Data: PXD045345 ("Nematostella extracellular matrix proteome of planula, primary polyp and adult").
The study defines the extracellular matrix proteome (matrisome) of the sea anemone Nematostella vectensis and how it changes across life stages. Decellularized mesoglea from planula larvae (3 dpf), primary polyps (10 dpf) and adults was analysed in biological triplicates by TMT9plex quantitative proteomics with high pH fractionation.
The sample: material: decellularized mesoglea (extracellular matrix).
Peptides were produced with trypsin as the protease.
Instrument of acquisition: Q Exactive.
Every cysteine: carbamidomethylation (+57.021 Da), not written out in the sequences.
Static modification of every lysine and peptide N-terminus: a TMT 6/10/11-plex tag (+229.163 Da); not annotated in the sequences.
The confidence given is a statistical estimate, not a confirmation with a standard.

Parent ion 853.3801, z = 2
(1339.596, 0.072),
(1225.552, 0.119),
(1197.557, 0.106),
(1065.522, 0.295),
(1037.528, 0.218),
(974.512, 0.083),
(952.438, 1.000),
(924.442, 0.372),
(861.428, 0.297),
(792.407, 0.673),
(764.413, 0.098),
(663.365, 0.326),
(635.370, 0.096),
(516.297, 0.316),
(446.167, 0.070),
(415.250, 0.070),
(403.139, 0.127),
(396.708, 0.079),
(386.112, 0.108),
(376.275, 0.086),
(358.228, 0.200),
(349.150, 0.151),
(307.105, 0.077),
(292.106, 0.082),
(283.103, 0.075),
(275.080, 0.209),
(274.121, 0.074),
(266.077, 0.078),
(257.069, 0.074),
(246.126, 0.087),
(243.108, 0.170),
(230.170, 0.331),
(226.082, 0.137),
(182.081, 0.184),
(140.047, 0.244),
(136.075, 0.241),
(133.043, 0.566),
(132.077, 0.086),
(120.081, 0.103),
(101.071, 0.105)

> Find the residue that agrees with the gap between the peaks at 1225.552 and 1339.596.
That is a gap of 114.044, so it matches asparagine (N) (residue mass 114.043).

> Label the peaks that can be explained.
952.438 is b6+ | 792.407 is b5+ | 133.043 is imm C(cam) | 924.442 is a6+ | 230.170 is tag ion | 663.365 is b4+ | 516.297 is b3+ | 1065.522 is b7+ | 136.075 is imm Y | 1037.528 is a7+ | 275.080 is CN internal | 358.228 is b1+ | 182.081 is y1+ | 243.108 is NQ internal | 349.150 is y3-H2O+ | 403.139 is CNQ internal | 1225.552 is b8+ | 1197.557 is a8+ | 101.071 is imm Q | 120.081 is imm F | 764.413 is a5+ | 635.370 is a4+ | 246.126 is CI-CO internal | 274.121 is CI internal | 1339.596 is b9+ | 415.250 is b2+

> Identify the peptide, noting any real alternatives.
QGTFECICNQGY [99%]

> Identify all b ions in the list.
b1, b2, b3, b4, b5, b6, b7, b8 and b9.

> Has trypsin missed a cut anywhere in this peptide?
No site was missed.

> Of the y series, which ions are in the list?
y1.

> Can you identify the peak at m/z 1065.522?
At m/z 1065.522: b7+, corresponding to the first 7 residues (QGTFECI), charge 1+.